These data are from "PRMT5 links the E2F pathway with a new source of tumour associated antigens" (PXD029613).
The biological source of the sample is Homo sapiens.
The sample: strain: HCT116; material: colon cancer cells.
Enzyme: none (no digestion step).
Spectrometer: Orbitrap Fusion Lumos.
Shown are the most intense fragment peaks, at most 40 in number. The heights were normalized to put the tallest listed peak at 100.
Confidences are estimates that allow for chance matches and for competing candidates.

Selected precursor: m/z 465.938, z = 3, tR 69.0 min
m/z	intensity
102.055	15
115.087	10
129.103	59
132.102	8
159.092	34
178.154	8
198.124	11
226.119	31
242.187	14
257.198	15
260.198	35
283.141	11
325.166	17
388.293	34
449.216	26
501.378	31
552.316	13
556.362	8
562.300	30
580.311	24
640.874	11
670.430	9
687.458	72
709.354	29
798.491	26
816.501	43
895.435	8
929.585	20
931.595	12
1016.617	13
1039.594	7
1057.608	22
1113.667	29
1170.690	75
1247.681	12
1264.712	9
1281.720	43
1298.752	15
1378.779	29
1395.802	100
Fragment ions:
mz,ion
1395.802,p
1170.690,y(10)
687.458,y(5)
1281.720,y(11)-NH3
816.501,y(6)
260.198,y(2)
388.293,y(3)
159.092,W immonium
226.119,b(2)
501.378,y(4)
562.300,b(6)-H2O
709.354,b(7)
1113.667,y(9)
798.491,y(6)-H2O
449.216,b(5)-H2O
580.311,b(6)
929.585,y(7)
257.198,internal-KK
102.055,E immonium
1298.752,y(11)
242.187,y(2)-H2O
1016.617,y(8)
552.316,a(6)
1247.681,b(11)-NH3
283.141,b(3)
198.124,a(2)
640.874,y(11)-H2O^2
670.430,y(5)-NH3
1264.712,b(11)
556.362,internal-WLKK
895.435,b(8)
132.102,y(1)
Likeliest peptide: PQGPSLEWLKKL (0.99)
Calculated monoisotopic mass: 1394.7922 Da | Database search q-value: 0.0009 | From protein: NADH dehydrogenase [ubiquinone] 1 alpha subcomplex subunit 3 (NDUFA3, O95167) | Protein's organism: Homo sapiens | Precursor neutral mass: 1394.792 Da | Order taken from the database: none